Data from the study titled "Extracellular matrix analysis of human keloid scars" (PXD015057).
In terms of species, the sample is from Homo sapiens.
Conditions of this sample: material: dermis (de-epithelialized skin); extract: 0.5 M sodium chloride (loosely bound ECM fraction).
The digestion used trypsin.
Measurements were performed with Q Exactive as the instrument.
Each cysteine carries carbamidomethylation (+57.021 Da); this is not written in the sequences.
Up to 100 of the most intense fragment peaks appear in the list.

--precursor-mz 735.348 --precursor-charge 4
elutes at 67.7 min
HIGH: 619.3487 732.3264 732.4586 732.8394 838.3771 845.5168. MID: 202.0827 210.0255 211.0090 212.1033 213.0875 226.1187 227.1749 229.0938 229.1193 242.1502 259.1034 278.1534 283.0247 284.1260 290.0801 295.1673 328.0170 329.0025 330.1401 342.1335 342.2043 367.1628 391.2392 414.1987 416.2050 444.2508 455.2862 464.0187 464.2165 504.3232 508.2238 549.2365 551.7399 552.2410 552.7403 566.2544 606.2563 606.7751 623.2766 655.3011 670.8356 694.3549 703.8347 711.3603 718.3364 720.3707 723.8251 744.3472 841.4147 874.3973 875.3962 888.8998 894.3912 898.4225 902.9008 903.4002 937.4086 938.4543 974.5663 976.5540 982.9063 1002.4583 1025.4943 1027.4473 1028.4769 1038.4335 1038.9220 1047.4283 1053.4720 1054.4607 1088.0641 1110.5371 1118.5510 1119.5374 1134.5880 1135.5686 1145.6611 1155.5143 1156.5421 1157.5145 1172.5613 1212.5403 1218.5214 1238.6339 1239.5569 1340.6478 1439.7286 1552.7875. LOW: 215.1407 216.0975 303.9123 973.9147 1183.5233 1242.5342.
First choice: GPEGPQGPP[Oxidation]GHQGPPGPDECEILDIIMK
Probability correct: 80%
Also possible: GPEGPQGP[Oxidation]PGHQGPPGPDECEILDIIMK (prob. 5%)
From protein: Collagen alpha-1(VI) chain (COL6A1, P12109); Protein positions: 575-602; Organism: Homo sapiens
Peak assignments (top candidate):
y2	278.1534
b3	284.1260
internal ILD	342.2043
internal PGPD	367.1628
y3	391.2392
internal ILDI	455.2862
internal PPGPD	464.2165
y4	504.3232
b6-NH3	549.2365
b6	566.2544
b7-NH3	606.2563
b13++	606.7751
y5	619.3487
b7	623.2766
b14++	655.3011
b15++	703.8347
b16-NH3++	723.8251
b16++	732.3264
b18++	838.3771
y7	845.5168
b19-NH3++	894.3912
b19++	902.9008
b19++ iso1	903.4002
b20-H2O++	973.9147
y8	974.5663
b20++	982.9063
b11	1027.4473
b21-H2O++	1038.4335
b21-NH3++	1038.9220
b21++	1047.4283
y9	1134.5880
b12	1155.5143
b13	1212.5403